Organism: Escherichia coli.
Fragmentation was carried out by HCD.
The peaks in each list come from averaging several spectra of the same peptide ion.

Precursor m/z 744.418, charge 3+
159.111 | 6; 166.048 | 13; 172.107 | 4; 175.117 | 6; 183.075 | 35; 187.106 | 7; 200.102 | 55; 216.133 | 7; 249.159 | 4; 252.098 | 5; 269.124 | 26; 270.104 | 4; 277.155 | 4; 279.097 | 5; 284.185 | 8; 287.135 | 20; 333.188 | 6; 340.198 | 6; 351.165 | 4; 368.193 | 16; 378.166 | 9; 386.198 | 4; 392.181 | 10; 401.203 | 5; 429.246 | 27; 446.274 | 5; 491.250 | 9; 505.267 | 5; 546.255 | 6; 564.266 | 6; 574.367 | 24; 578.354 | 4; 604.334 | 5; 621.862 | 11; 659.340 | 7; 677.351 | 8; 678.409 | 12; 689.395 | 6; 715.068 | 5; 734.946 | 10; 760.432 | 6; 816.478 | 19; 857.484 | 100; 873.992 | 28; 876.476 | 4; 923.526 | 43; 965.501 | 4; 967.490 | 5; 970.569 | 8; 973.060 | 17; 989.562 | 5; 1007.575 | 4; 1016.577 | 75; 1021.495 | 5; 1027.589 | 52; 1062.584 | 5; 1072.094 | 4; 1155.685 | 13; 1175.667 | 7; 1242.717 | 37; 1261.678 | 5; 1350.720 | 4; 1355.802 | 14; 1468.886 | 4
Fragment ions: 175.117: y1, 333.188: y3, 446.274: y4, 574.367: y5, 689.395: y6, 760.432: y7, 857.484: y8, 429.246: y8 2+, 970.569: y9, 1027.589: y10, 1155.685: y11, 1242.717: y12, 621.862: y12 2+, 1355.802: y13, 678.409: y13 2+, 1468.886: y14, 734.946: y14 2+, 816.478: y15 2+, 873.992: y16 2+, 923.526: y17 2+, 973.060: y18 2+, 1016.577: y19 2+, 200.102: b2, 287.135: b3, 1261.678: b12, 1007.575: y19-H2O 2+, 1072.094: y20-NH3 2+, 183.075: b2-NH3, 269.124: b3-H2O, 368.193: b4-H2O, 172.107: a2, 159.111: internal SV-CO, 187.106: internal SV, 216.133: internal SK, 249.159: internal YL-CO, 277.155: internal YL, 279.097: internal DY, 378.166: internal VDY, 392.181: internal DYL, 401.203: internal SVVD, 491.250: internal VDYL, 505.267: internal DYLI
Likeliest peptide: AQSVVDYLISKGIPADKISAR (very high, 99%)
Molecular formula: C99H167N27O31; Protein match: Outer membrane protein A (ompA, P0A910); Protein positions: 278-298; Protein's organism: Escherichia coli; Residues the ladder does not order: A1-Q2, S19-A20